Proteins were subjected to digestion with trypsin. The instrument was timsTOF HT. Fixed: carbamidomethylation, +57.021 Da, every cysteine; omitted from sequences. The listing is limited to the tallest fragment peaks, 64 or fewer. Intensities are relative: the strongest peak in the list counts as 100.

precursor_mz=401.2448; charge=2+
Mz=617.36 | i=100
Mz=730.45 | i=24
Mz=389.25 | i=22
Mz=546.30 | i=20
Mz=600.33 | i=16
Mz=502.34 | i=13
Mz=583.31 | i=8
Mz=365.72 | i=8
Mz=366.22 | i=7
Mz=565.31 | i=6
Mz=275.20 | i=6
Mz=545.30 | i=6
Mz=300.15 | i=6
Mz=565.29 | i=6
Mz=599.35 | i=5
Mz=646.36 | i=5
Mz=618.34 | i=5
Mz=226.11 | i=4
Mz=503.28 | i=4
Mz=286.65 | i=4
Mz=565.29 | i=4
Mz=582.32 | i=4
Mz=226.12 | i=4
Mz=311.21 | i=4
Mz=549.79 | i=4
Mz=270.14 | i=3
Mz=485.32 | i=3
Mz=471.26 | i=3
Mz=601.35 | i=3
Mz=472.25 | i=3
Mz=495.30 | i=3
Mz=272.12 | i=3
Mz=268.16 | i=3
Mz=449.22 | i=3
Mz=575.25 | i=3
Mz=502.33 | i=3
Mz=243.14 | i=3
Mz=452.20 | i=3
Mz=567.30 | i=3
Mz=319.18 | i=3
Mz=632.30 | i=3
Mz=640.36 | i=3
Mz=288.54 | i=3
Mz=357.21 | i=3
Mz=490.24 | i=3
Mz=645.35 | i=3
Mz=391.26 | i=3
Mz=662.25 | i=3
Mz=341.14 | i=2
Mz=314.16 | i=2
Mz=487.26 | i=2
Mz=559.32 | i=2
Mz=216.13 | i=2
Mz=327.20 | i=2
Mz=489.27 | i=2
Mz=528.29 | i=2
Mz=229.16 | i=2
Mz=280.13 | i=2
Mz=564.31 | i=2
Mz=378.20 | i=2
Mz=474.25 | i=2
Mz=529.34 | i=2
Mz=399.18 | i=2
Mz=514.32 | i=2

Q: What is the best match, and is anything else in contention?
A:
1. ALDINKK 0.95

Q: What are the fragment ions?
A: 275.20 (y2+), 300.15 (b3+), 357.21 (y6-NH3++), 365.72 (y6++), 389.25 (y3+), 485.32 (y4-NH3+), 502.34 (y4+), 599.35 (y5-H2O+), 600.33 (y5-NH3+), 617.36 (y5+), 730.45 (y6+)

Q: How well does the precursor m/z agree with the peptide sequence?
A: Against the calculated m/z of 401.2451, the error is -0.7 ppm.

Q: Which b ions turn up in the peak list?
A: b3.

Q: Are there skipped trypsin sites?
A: 1 missed: after K6.

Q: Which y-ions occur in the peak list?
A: y2, y3, y4, y5 and y6.